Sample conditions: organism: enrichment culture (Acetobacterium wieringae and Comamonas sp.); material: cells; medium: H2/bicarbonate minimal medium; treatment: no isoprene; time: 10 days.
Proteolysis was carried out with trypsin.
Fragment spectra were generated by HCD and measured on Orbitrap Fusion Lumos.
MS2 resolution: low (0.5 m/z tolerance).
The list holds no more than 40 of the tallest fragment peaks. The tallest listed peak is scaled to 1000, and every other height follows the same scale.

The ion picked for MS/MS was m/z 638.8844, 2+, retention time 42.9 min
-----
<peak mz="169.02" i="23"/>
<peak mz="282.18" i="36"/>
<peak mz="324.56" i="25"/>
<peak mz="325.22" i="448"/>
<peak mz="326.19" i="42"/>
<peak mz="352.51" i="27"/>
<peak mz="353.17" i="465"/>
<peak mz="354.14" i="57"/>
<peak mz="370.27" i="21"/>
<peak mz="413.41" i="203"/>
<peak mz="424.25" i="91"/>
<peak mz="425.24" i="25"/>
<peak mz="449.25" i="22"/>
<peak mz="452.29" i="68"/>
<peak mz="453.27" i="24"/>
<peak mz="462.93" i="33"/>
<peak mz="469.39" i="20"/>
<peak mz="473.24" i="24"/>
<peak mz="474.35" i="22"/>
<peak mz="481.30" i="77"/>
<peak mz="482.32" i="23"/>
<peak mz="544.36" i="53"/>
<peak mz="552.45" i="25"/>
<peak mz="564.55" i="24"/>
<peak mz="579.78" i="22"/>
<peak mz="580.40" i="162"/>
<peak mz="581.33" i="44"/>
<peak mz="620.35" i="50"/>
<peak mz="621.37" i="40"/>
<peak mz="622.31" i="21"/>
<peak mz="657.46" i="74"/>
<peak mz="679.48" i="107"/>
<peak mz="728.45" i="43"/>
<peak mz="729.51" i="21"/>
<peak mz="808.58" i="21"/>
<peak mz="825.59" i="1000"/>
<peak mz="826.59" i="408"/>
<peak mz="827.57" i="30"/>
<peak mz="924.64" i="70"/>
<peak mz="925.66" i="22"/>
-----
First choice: [-17.0265]-QAGLVPALAQVVK - 99%
PTMs: cyclisation to pyroglutamate on the N-terminus
Molecular formula: C59H101N15O16
Mass error: -0.6 ppm
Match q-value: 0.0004
Precursor neutral mass: 1275.754 Da
Residues the ladder does not order: Q1-L4, Q10-K13
Fragment annotation: y(4)+ = 473.24 | y(5)+ = 544.36 | y(6)+ = 657.46 | y(7)+ = 728.45 | y(8)+ = 825.59 | y(8)++ = 413.41 | y(9)+ = 924.64 | y(9)++ = 462.93 | b(4)+ = 353.17 | b(5)+ = 452.29 | b(7)+ = 620.35 | y(8)-NH3+ = 808.58 | a(4)+ = 325.22 | a(5)+ = 424.25 | b(4)+ isotope = 354.14 | b(5)+ isotope = 453.27 | y(7)+ isotope = 729.51 | y(8)+ isotope = 826.59 | y(9)+ isotope = 925.66